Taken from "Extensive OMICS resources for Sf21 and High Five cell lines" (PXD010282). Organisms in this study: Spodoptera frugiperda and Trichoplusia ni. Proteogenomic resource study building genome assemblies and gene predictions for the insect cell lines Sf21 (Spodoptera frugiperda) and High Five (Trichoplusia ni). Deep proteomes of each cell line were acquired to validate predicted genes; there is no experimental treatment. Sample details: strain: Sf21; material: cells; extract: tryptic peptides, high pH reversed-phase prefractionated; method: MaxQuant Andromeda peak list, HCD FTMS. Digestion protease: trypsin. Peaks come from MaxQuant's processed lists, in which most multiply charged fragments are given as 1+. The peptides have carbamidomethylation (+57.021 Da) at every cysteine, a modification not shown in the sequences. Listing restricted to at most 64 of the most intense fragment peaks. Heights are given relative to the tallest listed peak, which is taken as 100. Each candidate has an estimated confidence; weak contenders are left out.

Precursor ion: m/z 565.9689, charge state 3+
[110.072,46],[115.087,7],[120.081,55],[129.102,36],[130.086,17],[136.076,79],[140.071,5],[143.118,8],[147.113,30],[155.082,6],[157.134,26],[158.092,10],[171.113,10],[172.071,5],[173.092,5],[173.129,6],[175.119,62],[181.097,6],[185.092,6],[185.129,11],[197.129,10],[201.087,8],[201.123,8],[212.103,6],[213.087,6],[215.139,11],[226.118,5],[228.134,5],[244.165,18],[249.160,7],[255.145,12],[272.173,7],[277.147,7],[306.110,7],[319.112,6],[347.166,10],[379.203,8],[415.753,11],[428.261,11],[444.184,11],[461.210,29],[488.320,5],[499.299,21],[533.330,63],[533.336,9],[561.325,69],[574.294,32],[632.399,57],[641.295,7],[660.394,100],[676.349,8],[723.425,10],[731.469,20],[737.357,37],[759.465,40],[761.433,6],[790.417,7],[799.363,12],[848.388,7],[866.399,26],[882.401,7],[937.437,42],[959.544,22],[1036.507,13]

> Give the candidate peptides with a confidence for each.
{"HRGPIVVAEYLNGDR": 0.99}

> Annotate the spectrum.
H immonium 110.072
Y immonium 136.076
int VA-CO 143.118
int GP 155.082
y1-NH3+ 158.092
int VA 171.113
int NG 172.071
int AE-CO 173.092
y1+ 175.119
int AE 201.087
int LN 228.134
y3+ 347.166
b8++ 415.753
y4-NH3+ 444.184
y4+ 461.210
a5+ 533.330
b5+ 561.325
y5+ 574.294
a6+ 632.399
b6+ 660.394
a7+ 731.469
y6+ 737.357
b7+ 759.465
y7-H2O+ 848.388
y7+ 866.399
y8+ 937.437
b9+ 959.544
y9+ 1036.507

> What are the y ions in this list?
y1, y3, y4, y5, y6, y7, y8 and y9.